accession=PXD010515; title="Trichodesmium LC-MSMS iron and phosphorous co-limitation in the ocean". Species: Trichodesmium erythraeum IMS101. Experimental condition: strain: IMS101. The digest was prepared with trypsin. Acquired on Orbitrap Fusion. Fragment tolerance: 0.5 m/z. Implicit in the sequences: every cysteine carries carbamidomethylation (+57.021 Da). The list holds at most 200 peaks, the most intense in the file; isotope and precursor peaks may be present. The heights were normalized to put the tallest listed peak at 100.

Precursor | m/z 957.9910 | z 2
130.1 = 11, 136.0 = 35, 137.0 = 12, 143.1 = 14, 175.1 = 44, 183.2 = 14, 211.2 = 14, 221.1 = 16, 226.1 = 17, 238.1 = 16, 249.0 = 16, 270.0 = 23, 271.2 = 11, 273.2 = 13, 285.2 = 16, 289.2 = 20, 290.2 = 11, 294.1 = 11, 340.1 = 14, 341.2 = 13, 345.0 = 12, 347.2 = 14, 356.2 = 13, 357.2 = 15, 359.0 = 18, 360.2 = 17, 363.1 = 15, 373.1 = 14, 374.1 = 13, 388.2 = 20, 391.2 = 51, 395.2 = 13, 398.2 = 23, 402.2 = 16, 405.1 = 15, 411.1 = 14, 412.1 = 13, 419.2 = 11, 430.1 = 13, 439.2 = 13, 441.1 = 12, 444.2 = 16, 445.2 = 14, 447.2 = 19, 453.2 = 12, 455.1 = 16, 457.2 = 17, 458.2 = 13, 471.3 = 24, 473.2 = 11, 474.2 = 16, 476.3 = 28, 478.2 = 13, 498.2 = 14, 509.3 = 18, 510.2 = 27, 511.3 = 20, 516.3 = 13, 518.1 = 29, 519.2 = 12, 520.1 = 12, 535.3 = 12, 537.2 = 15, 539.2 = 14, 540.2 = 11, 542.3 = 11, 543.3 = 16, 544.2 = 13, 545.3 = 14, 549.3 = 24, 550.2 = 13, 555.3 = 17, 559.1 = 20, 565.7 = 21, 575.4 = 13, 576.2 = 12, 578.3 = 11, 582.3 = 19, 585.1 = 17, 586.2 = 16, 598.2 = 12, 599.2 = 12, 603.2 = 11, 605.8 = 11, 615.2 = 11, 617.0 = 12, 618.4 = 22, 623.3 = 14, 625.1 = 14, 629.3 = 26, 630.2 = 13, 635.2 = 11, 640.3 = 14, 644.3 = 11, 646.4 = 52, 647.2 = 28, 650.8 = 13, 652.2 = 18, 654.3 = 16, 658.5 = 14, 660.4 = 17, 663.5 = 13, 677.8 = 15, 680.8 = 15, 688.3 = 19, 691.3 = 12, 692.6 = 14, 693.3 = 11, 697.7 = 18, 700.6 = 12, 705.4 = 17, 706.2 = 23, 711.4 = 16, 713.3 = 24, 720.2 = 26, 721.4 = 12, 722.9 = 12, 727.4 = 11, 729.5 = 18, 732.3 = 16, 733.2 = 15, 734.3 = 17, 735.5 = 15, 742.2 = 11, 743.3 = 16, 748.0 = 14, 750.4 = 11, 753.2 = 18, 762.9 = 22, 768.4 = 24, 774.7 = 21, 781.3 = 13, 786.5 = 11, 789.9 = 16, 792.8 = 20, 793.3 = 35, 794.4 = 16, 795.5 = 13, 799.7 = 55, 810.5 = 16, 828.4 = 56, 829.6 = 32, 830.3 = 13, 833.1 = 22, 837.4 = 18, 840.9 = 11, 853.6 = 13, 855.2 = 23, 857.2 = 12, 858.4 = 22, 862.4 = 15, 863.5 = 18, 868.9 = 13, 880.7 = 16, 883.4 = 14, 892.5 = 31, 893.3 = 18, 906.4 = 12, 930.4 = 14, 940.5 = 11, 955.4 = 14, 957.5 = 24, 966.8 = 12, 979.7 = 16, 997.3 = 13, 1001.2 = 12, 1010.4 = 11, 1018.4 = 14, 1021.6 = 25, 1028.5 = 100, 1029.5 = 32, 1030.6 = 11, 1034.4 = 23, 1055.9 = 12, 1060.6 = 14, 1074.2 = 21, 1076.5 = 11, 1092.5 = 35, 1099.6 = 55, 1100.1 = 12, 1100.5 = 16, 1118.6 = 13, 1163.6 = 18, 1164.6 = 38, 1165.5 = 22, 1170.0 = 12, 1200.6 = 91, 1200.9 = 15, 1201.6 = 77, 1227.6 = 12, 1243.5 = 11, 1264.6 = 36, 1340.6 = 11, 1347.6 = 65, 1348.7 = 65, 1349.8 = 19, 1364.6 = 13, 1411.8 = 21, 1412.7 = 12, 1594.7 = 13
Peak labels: y1 = 175.1, y4 = 549.3, y5 = 646.4, y6 = 793.3, y7 = 892.5, y8 = 1021.6, y9 = 1092.5, y10 = 1163.6, y11 = 1264.6, y12 = 1411.8, b4 = 391.2, y5-NH3 = 629.3, a2 = 143.1, a4 = 363.1, immonium Y = 136.0, y5-NH3 iso1 = 630.2, y5 iso1 = 647.2, y6 iso1 = 794.4, y7 iso1 = 893.3, y12 iso1 = 1412.7
Ranked matches:
1) GIYGLFTAAEVM[+15.9949]PQFVR	almost certain, 99%
Modified residues: oxidation on M12 | Molecular formula: C89H135N21O24S | Calculated mass: 1913.9710 Da | Precursor mass error: -1.8 ppm | Share of listed intensity explained: 14% | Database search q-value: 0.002 | Protein: (S)-8-amino-7-oxononanoate synthase BioU (bioU, Q111Q1) | Location: 321-337 | Residues the ladder does not order: G1-G4, Q14-V16